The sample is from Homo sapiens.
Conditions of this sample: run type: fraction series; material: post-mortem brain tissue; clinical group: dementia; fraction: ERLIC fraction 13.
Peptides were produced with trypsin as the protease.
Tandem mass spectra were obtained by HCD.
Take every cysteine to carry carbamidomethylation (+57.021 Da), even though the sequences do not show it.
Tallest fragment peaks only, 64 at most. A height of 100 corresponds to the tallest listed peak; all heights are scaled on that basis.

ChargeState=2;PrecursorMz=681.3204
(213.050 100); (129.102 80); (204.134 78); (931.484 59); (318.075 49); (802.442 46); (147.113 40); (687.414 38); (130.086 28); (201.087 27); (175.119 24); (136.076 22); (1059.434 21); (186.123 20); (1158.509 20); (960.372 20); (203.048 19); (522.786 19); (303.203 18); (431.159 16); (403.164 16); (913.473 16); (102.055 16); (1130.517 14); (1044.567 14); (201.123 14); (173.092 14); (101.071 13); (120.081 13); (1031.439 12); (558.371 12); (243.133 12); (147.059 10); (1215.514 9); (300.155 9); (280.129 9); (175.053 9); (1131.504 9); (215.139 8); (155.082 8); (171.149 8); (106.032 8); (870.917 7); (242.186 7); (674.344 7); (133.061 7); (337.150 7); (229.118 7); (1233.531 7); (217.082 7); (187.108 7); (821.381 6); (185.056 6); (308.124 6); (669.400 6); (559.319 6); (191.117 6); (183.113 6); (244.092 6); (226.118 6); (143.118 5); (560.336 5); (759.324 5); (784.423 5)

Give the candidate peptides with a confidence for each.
{"(ac)-CDLEDERVVGK": "near certain"}

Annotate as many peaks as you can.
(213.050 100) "?"; (129.102 80) "y1-H2O"; (204.134 78) "y2"; (931.484 59) "y8"; (318.075 49) "b2"; (802.442 46) "y7"; (147.113 40) "y1"; (687.414 38) "y6"; (130.086 28) "y1-NH3"; (201.087 27) "?"; (175.119 24) "?"; (136.076 22) "?"; (1059.434 21) "b8"; (186.123 20) "y2-H2O"; (1158.509 20) "b9"; (960.372 20) "b7"; (203.048 19) "b1"; (522.786 19) "y9++"; (303.203 18) "y3"; (431.159 16) "b3"; (403.164 16) "a3"; (913.473 16) "y8-H2O"; (102.055 16) "imm(E)"; (1130.517 14) "a9"; (1044.567 14) "y9"; (201.123 14) "int(DL-CO)"; (173.092 14) "?"; (101.071 13) "?"; (120.081 13) "?"; (1031.439 12) "a8"; (558.371 12) "y5"; (243.133 12) "int(LE)"; (147.059 10) "?"; (1215.514 9) "?"; (300.155 9) "?"; (280.129 9) "?"; (175.053 9) "a1"; (1131.504 9) "?"; (215.139 8) "int(LE-CO)"; (155.082 8) "?"; (171.149 8) "?"; (106.032 8) "?"; (870.917 7) "?"; (242.186 7) "?"; (674.344 7) "?"; (133.061 7) "?"; (337.150 7) "?"; (229.118 7) "int(DL)"; (1233.531 7) "?"; (217.082 7) "?"; (187.108 7) "y2-NH3"; (821.381 6) "?"; (185.056 6) "?"; (308.124 6) "?"; (669.400 6) "y6-H2O"; (559.319 6) "?"; (191.117 6) "?"; (183.113 6) "?"; (244.092 6) "?"; (226.118 6) "?"; (143.118 5) "?"; (560.336 5) "?"; (759.324 5) "?"; (784.423 5) "y7-H2O"

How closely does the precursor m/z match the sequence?
Calculated m/z: 681.3219; error: -2.2 ppm.

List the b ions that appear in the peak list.
b1, b2, b3, b7, b8 and b9.